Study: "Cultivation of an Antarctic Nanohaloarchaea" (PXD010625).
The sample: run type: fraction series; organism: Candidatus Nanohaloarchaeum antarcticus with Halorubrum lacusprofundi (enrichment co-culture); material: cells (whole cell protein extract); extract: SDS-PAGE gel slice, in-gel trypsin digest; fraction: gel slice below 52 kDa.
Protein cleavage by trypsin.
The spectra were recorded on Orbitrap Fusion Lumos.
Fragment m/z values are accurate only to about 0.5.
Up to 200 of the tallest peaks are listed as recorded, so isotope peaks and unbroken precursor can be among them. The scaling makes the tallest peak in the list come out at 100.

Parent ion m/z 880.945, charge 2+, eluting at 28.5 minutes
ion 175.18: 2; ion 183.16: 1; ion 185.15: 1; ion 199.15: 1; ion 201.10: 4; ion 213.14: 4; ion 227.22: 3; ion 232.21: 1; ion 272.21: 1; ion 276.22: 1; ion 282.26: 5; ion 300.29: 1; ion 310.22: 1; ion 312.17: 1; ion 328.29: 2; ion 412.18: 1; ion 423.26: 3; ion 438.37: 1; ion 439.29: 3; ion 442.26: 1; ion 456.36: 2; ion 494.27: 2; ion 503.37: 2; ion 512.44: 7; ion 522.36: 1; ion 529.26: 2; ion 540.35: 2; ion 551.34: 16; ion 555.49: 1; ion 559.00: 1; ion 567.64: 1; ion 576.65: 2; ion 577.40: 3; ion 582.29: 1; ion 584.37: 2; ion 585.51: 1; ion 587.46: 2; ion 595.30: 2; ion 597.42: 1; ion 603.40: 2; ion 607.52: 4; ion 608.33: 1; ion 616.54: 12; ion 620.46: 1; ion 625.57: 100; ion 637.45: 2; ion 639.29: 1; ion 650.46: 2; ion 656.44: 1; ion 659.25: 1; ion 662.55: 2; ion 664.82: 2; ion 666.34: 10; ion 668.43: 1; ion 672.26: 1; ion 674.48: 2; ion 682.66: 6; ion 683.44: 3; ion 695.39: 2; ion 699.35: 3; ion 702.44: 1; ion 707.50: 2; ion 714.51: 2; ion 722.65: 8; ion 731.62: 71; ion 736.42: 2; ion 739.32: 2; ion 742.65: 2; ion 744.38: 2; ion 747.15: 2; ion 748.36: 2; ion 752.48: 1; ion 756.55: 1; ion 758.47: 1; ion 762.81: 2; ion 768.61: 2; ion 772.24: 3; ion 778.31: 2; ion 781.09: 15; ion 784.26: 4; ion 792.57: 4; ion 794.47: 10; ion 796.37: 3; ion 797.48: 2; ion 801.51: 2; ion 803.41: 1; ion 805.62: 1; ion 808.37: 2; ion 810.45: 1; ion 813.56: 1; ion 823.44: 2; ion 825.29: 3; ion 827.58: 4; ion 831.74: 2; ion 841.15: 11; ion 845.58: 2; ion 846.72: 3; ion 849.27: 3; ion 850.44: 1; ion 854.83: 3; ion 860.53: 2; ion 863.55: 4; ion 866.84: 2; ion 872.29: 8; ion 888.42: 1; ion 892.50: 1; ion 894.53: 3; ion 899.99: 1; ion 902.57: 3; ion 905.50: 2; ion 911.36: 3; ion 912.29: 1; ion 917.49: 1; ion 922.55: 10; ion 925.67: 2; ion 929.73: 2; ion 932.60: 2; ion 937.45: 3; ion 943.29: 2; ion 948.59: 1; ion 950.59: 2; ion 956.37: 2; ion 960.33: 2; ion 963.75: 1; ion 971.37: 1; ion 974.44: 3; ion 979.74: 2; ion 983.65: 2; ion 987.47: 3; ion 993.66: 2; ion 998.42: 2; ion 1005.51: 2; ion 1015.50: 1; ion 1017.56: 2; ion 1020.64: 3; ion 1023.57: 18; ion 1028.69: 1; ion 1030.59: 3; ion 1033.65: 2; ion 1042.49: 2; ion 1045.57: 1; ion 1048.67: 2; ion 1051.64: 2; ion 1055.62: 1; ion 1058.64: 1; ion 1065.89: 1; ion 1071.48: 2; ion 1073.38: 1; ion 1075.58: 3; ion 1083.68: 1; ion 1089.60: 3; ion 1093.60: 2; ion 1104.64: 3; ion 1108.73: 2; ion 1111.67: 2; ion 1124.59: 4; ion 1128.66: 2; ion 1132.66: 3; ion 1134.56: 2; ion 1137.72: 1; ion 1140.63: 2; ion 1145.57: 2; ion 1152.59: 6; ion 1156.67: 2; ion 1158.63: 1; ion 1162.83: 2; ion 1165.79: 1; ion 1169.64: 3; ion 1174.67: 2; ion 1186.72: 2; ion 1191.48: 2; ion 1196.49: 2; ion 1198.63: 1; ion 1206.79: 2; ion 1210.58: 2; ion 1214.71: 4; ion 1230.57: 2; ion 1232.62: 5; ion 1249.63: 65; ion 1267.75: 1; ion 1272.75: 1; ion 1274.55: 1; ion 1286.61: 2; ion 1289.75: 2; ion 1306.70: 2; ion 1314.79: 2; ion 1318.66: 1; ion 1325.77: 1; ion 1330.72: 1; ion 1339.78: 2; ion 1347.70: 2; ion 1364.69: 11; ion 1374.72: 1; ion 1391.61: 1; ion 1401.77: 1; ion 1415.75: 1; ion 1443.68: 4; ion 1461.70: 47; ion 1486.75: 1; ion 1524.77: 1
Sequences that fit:
#1 LSVPDPETQKDGAFTR (high)
Calculated monoisotopic mass: 1759.8741 Da; Explained intensity: 53%; Bond coverage: 11 of 15; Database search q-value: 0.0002; Stretches of unproven order: L1-S2, G12-A13, F14-R16
Explained peaks: {"625.57": "y11^2", "731.62": "y13^2", "1249.63": "y11", "1461.70": "y13", "1023.57": "y9", "551.34": "y5", "781.09": "y14^2", "616.54": "y11-H2O^2", "1364.69": "y12", "794.47": "y7", "666.34": "y6", "922.55": "y8", "1152.59": "y10", "282.26": "b3-H2O", "1232.62": "y11-NH3", "201.10": "b2", "1443.68": "y13-H2O", "423.26": "y3", "1210.58": "b11", "1347.70": "y12-NH3", "1005.51": "y9-H2O", "950.59": "b9-NH3"}